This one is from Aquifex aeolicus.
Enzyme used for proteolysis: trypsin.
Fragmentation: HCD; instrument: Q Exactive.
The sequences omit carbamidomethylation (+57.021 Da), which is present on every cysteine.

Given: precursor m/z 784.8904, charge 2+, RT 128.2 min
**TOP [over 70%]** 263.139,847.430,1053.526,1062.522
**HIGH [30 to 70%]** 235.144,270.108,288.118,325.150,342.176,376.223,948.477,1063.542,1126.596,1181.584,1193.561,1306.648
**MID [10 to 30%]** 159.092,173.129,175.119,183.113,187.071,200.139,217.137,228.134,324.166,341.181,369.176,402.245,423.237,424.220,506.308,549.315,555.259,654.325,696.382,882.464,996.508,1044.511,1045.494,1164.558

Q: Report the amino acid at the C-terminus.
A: Arginine (R)

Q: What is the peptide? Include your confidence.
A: YVLMNTPEDFIAR
Certainty: 99%
Competing matches: -

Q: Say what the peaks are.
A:
175.119  y1
235.144  a2
263.139  b2
376.223  b3
424.220  y7²⁺
506.308  y4
847.430  y7
948.477  y8
1044.511  y9-H2O
1045.494  y9-NH3
1062.522  y9
1193.561  y10
1306.648  y11
Probable co-eluting peptide: GETVQGNWFFQVR/2 at m/z 784.39, with b2 187.071, b3 288.118, y3 402.245, y4 549.315, y5 696.382, y6 882.464, y7 996.508, y8 1053.526, y9 1181.584